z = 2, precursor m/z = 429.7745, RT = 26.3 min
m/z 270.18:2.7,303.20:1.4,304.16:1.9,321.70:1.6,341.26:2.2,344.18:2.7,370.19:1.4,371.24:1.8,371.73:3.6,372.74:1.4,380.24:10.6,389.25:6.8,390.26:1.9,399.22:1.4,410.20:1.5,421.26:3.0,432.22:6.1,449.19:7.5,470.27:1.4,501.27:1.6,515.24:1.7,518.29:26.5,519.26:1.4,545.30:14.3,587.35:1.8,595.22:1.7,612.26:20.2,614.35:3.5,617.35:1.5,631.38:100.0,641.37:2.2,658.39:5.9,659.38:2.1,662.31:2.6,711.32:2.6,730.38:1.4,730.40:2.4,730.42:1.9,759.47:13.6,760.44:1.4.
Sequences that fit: {"VKLETLR": "95%"}
Molecular formula: C38H71N11O11; Monoisotopic mass: 857.5335 Da; Precursor error: +1.2 ppm; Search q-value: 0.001; Precursor neutral mass: 857.534 Da
Fragment matches: b3 at 341.26, internal LET at 344.18, y3-H2O at 371.24, y6-NH3²⁺ at 371.73, y6²⁺ at 380.24, y3 at 389.25, precursor-NH3²⁺ at 421.26, y4-NH3 at 501.27, y4 at 518.29, y5-NH3 at 614.35, y5 at 631.38, y6 at 759.47

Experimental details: The sample originates from Phocaeicola dorei CL02T00C15. Recorded for this sample: strain: CL02T00C15; medium: SAB+ broth. Protease used: trypsin. The instrument used was timsTOF Pro.